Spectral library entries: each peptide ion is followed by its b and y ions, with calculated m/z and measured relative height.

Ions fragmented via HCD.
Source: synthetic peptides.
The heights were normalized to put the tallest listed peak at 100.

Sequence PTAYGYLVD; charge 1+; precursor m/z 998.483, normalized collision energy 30
199.108 32 "b2";
270.145 96 "b3";
433.208 57 "b4";
490.230 45 "b5";
653.293 100 "b6";
766.377 60 "b7";
865.445 21 "b8"

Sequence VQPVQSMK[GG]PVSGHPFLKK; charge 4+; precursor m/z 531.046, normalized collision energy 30
147.113 18 "y1";
228.134 59 "b2";
275.208 7 "y2";
316.710 7 "y5 2+";
325.187 23 "b3";
370.554 2 "y10 3+";
385.240 2 "y6 2+";
388.292 3 "y3";
424.255 2 "b4";
451.266 2 "y11 3+";
457.266 7 "y8 2+";
506.801 3 "y9 2+";
523.957 2 "y13 3+";
535.360 2 "y4";
552.314 2 "b5";
555.327 50 "y10 2+";
566.643 4 "y14 3+";
599.666 4 "y15 3+";
632.017 100 "y16 3+";
648.342 1 "b11 2+";
676.396 19 "y11 2+";
741.916 6 "y12 2+";
745.383 3 "b13 2+";
769.472 1 "y6";
785.432 39 "y13 2+";
826.493 6 "y7";
849.461 30 "y14 2+";
898.996 11 "y15 2+";
913.525 18 "y8";
1012.594 3 "y9";
1109.647 24 "y10"

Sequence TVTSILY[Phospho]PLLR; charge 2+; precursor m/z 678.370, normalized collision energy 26
175.119 4 "y1";
201.123 35 "b2";
302.171 18 "b3";
371.188 19 "y5 2+";
389.203 8 "b4";
427.730 7 "y6 2+";
484.272 36 "y7 2+";
498.340 27 "y4";
502.287 4 "b5";
527.788 3 "y8 2+";
578.312 27 "y9 2+";
615.371 1 "b6";
741.370 41 "y5";
854.454 100 "y6";
858.401 2 "b7";
967.538 26 "y7";
1054.570 30 "y8";
1155.617 53 "y9"

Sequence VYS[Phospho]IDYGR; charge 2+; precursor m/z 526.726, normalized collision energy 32
175.119 19 "y1";
232.140 15 "y2";
263.139 27 "b2";
312.161 2 "y5 2+";
395.204 99 "y3";
430.137 7 "b3";
477.192 3 "y7 2+";
510.231 100 "y4";
623.315 44 "y5";
790.313 44 "y6";
953.376 4 "y7"

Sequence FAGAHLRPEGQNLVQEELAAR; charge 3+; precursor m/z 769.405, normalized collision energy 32
175.119 18 "y1";
219.113 14 "b2";
246.156 6 "y2";
276.134 25 "b3";
317.193 10 "y3";
347.171 6 "b4";
408.714 3 "y7 2+";
430.277 17 "y4";
458.248 3 "y8 2+";
484.230 10 "b5";
490.259 6 "b9 2+";
559.320 23 "y5";
582.799 15 "b11 2+";
597.314 7 "b6";
639.821 89 "b12 2+";
688.362 45 "y6";
696.363 67 "b13 2+";
745.897 19 "b14 2+";
753.415 13 "b7";
777.400 5 "y14 2+";
809.926 6 "b15 2+";
816.421 100 "y7";
855.450 20 "y15 2+";
874.447 5 "b16 2+";
911.992 24 "y16 2+";
915.489 60 "y8";
938.969 8 "b17 2+";
979.511 3 "b9";
980.522 40 "y17 2+";
995.511 3 "b18 2+";
1016.040 7 "y18 2+";
1028.573 15 "y9";
1036.532 12 "b10";
1044.551 48 "y19 2+";
1080.069 9 "y20 2+";
1142.616 6 "y10";
1164.591 9 "b11";
1278.634 12 "b12";
1327.696 3 "y12";
1391.718 5 "b13";
1553.792 3 "y14"

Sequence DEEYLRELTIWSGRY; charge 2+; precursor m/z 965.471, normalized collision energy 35
245.077 33 "b2";
374.119 44 "b3";
395.204 6 "y3";
482.236 11 "y4";
537.183 11 "b4";
668.315 22 "y5";
697.383 17 "y11 2+";
778.915 33 "y12 2+";
781.399 11 "y6";
806.368 6 "b6";
843.436 39 "y13 2+";
874.934 22 "b14 2+";
882.447 17 "y7";
907.957 100 "y14 2+";
935.411 11 "b7";
995.531 17 "y8";
1124.573 17 "y9";
1149.542 11 "b9";
1262.626 17 "b10";
1448.706 6 "b11"

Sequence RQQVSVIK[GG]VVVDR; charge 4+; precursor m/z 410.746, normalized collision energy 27
143.087 1 "b2 2+";
175.119 26 "y1";
195.111 2 "y3 2+";
207.116 17 "b3 2+";
244.645 3 "y4 2+";
256.651 3 "b4 2+";
277.168 1 "y6 3+";
285.167 25 "b2";
290.146 21 "y2";
294.179 2 "y5 2+";
300.167 16 "b5 2+";
389.214 84 "y3";
406.243 1 "b7 2+";
413.226 100 "b3";
415.248 19 "y6 2+";
471.790 48 "y7 2+";
488.283 66 "y4";
489.288 13 "b12 3+";
512.294 25 "b4";
521.324 8 "y8 2+";
527.312 4 "b8 2+";
564.840 7 "y9 2+";
576.846 3 "b9 2+";
587.351 59 "y5";
599.326 16 "b5";
698.394 20 "b6";
811.478 22 "b7";
829.489 38 "y6";
942.573 15 "y7"

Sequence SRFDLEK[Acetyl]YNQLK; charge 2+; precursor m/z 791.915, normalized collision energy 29
147.113 47 "y1";
244.140 7 "b2";
260.197 50 "y2";
388.255 6 "y3";
459.738 32 "b7 2+";
502.298 26 "y4";
506.236 56 "b4";
541.269 9 "b8 2+";
598.291 35 "b9 2+";
619.320 22 "b5";
662.320 100 "b10 2+";
665.362 18 "y5";
718.862 21 "b11 2+";
748.362 53 "b6";
835.467 20 "y6";
918.468 85 "b7";
964.510 6 "y7";
1077.594 28 "y8";
1081.531 67 "b8";
1195.574 57 "b9";
1323.633 82 "b10";
1339.689 16 "y10";
1436.717 41 "b11"

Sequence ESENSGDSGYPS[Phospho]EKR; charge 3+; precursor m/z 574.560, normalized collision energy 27
217.082 25 "b2";
303.214 16 "y2";
348.657 82 "y5 2+";
430.189 19 "y6 2+";
458.700 12 "y7 2+";
502.216 42 "y8 2+";
559.729 22 "y9 2+";
588.240 90 "y10 2+";
631.756 100 "y11 2+";
688.778 59 "y12 2+";
696.308 46 "y5";
753.299 19 "y13 2+";
796.815 16 "y14 2+";
863.301 12 "b9"

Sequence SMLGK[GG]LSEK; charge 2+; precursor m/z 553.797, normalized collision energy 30
147.113 15 "y1";
219.080 64 "b2";
276.155 2 "y2";
332.164 6 "b3";
359.708 2 "y5 2+";
363.187 16 "y3";
388.219 2 "y6 2+";
444.761 39 "y7 2+";
476.271 16 "y4";
510.281 8 "y8 2+";
631.323 3 "b5";
718.409 13 "y5";
744.407 3 "b6";
775.431 100 "y6";
888.515 98 "y7";
960.482 2 "b8";
1019.555 1 "y8"

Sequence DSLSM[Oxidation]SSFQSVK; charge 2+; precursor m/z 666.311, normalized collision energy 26
147.113 16 "y1";
203.066 14 "b2";
246.181 7 "y2";
316.150 10 "b3";
333.213 23 "y3";
403.182 13 "b4";
461.272 10 "y4";
465.223 9 "y8 2+";
508.740 25 "y9 2+";
550.218 4 "b5";
565.282 26 "y10 2+";
608.340 12 "y5";
608.798 2 "y11 2+";
637.250 2 "b6";
695.372 21 "y6";
782.404 60 "y7";
871.350 1 "b8";
929.440 39 "y8";
1016.472 100 "y9";
1129.556 6 "y10"

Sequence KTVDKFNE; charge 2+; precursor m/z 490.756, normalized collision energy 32
148.060 27 "y1";
230.150 14 "b2";
262.103 27 "y2";
329.218 11 "b3";
360.208 8 "b6 2+";
409.172 8 "y3";
417.229 16 "b7 2+";
444.245 38 "b4";
537.267 35 "y4";
572.340 14 "b5";
652.294 70 "y5";
719.409 14 "b6";
751.362 78 "y6";
833.452 8 "b7";
852.410 100 "y7"

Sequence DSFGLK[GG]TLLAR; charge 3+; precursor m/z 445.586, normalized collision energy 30
175.119 24 "y1";
180.124 4 "y3 2+";
203.066 21 "b2";
246.156 37 "y2";
350.135 3 "b3";
359.240 100 "y3";
407.156 16 "b4";
408.259 11 "y6 2+";
464.801 16 "y7 2+";
472.324 51 "y4";
493.311 12 "y8 2+";
520.240 8 "b5";
566.846 18 "y9 2+";
573.372 93 "y5";
762.378 6 "b6";
815.510 17 "y6";
863.426 3 "b7";
985.615 4 "y8"

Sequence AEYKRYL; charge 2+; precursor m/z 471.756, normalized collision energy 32
132.102 2 "y1";
201.087 32 "b2";
290.184 2 "y4 2+";
295.165 4 "y2";
324.677 2 "b5 2+";
371.716 62 "y5 2+";
406.208 2 "b6 2+";
436.237 9 "y6 2+";
451.266 26 "y3";
579.361 47 "y4";
648.346 4 "b5";
742.425 100 "y5";
871.467 13 "y6"